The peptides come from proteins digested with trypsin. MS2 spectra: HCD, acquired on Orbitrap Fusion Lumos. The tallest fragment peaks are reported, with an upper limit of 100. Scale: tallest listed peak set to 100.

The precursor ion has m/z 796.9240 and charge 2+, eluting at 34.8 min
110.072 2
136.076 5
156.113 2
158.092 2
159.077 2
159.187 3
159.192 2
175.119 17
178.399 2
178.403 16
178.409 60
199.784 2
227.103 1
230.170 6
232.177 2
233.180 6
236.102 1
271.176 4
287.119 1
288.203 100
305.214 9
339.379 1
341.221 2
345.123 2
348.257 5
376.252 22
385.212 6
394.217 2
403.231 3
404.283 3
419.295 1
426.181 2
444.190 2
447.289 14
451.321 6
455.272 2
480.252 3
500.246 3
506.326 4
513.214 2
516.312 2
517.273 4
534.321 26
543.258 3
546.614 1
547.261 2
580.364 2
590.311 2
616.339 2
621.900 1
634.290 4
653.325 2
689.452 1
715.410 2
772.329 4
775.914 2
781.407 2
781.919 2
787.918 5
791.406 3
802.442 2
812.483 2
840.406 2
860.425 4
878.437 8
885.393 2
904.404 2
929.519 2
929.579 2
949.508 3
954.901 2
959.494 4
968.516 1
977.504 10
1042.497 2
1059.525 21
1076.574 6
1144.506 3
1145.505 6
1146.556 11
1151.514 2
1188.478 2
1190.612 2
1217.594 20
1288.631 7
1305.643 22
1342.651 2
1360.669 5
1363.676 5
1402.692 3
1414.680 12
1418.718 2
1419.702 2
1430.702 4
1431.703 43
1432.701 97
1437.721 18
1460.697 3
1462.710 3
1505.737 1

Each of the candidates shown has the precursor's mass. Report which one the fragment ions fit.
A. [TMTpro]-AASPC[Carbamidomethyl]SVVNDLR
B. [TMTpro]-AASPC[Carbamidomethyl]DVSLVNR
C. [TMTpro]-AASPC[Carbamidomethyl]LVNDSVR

A

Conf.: 99%
Fragment annotation: 288.203 is y2+ | 534.321 is b3+ | 1305.643 is b10+ | 376.252 is b1+ | 1059.525 is y9+ | 1217.594 is y11+ | 175.119 is y1+ | 447.289 is b2+ | 1146.556 is y10+ | 977.504 is b7+ | 305.214 is cleaved tag | 878.437 is b6+ | 1076.574 is b8+ | 348.257 is a1+ | 787.918 is precursor-H2O++ | 860.425 is b6-H2O+ | 506.326 is a3+ | 959.494 is b7-H2O+ | 271.176 is y2-NH3+ | 517.273 is y4+ | 949.508 is a7+ | 403.231 is y3+ | 543.258 is internal PC[Carbamidomethyl]SVV | 500.246 is y4-NH3+ | 791.406 is b5+ | 1418.718 is b11+ | 444.190 is internal PC[Carbamidomethyl]SV | 802.442 is y7+ | 158.092 is y1-NH3+ | 516.312 is b3-H2O+ | 1190.612 is b9+ | 1042.497 is y9-NH3+ | 616.339 is y5+ | 715.410 is y6+ | 345.123 is internal SPC[Carbamidomethyl] | 159.077 is internal AS | 419.295 is a2+